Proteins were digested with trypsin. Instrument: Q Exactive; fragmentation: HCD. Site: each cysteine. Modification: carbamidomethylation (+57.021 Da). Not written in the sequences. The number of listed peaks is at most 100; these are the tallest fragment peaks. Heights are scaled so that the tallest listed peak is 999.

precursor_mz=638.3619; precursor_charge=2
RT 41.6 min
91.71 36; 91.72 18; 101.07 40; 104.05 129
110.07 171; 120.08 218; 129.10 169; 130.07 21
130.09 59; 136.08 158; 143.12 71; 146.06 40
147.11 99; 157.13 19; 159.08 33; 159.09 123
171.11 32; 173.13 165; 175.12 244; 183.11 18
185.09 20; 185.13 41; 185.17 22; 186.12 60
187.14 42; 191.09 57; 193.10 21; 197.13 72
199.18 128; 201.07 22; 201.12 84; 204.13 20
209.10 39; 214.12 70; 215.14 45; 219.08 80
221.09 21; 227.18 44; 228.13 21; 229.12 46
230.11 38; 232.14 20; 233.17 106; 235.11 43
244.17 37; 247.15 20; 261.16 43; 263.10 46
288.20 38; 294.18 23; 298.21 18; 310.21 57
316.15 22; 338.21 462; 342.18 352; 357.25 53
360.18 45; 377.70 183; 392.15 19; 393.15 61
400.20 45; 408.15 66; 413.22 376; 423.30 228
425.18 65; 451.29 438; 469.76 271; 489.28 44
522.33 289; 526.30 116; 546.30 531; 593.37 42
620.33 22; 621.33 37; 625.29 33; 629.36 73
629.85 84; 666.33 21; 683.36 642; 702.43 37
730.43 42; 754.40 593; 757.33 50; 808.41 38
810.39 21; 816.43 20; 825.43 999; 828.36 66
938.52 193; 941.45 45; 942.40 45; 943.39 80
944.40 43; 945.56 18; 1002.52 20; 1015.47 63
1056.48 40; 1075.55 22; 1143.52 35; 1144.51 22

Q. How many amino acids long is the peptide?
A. Residue count: 12.

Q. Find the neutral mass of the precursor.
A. The calculation (m/z − 1.00728) × 2 returns 1274.709 Da.

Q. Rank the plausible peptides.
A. (-17.03)-QILIAAHGNSLR 99%

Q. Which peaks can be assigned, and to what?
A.
y8: 825.43
y6: 683.36
y7: 754.40
y5: 546.30
b3: 338.21
b4: 451.29
y8++: 413.22
y6++: 342.18
b5: 522.33
y9++: 469.76
y1: 175.12
a4: 423.30
y9: 938.52
y7++: 377.70
immonium H: 110.07
SL-CO internal: 173.13
IL-CO internal: 199.18
y10++: 526.30
SL internal: 201.12
p-NH3++: 629.85
p-H2O++: 629.36
a2: 197.13
a3: 310.21
IL internal: 227.18
y4: 489.28
b6: 593.37
b7: 730.43
IA internal: 185.13
immonium Q: 101.07
AH internal: 209.10
y8-NH3: 808.41
y2: 288.20
y6-NH3: 666.33
IA-CO internal: 157.13
LIA internal: 298.21
SL-H2O internal: 183.11

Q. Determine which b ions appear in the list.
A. b3, b4, b5, b6 and b7.

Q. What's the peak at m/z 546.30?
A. The identity of the m/z 546.30 peak is y5: the last 5 residues (GNSLR), charge 1+.

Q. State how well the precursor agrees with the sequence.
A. m/z (calc) = 638.3620; error = -0.2 ppm.